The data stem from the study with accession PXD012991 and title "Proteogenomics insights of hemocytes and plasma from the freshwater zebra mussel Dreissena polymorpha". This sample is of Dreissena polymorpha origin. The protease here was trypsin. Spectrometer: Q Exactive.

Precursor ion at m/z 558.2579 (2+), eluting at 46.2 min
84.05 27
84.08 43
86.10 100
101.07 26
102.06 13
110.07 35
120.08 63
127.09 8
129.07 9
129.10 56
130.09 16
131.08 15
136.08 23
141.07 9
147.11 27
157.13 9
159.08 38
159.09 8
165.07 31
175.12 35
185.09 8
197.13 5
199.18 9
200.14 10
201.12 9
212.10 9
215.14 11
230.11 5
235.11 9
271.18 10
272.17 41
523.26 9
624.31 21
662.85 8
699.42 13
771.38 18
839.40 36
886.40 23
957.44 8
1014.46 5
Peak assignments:
175.12 y1
523.26 y4
624.31 y5
771.38 y6
886.40 y7
957.44 y8
1014.46 y9
159.08 b2
230.11 b3
141.07 b2-H2O
212.10 b3-H2O
131.08 a2
120.08 imm. F
Best hit: TGADFTNSFR
Match confidence: 99%
Alternative assignments: none
Modifications: none; Intensity explained: 30%; Cleavages seen: 7 of 9; Order taken from the database: N7-F9